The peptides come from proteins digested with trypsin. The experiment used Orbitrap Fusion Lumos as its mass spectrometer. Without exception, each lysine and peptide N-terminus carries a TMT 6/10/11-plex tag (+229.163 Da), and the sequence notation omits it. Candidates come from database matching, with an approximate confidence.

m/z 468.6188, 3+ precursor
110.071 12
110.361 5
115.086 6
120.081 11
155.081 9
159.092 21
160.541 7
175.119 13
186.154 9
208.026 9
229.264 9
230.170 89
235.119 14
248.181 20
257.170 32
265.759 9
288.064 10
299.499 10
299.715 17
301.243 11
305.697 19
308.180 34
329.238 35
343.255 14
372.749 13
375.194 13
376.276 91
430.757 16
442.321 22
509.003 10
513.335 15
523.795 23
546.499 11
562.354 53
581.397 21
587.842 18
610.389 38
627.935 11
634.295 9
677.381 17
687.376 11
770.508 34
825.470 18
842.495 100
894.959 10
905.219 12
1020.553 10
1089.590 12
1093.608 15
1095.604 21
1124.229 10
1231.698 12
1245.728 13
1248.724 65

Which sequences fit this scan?
VLREDWK
Match confidence: 98%
Could also be: none close

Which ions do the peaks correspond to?
W immonium 159.092 | tag ion 230.170 | b3^2 299.715 | a1 301.243 | b1 329.238 | y1 376.276 | b2 442.321 | y2 562.354 | b3-NH3 581.397 | y3 677.381 | b5-NH3 825.470 | b5 842.495

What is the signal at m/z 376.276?
m/z 376.276 corresponds to y1, i.e. the last residue (K), charge 1+.

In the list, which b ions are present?
b1, b2, b3 and b5.

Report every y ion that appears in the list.
y1, y2 and y3.

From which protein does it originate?
Kinesin associated protein 3 (A0A8C0PML8), residues 182 to 188; number of other genes with the same peptide: 1.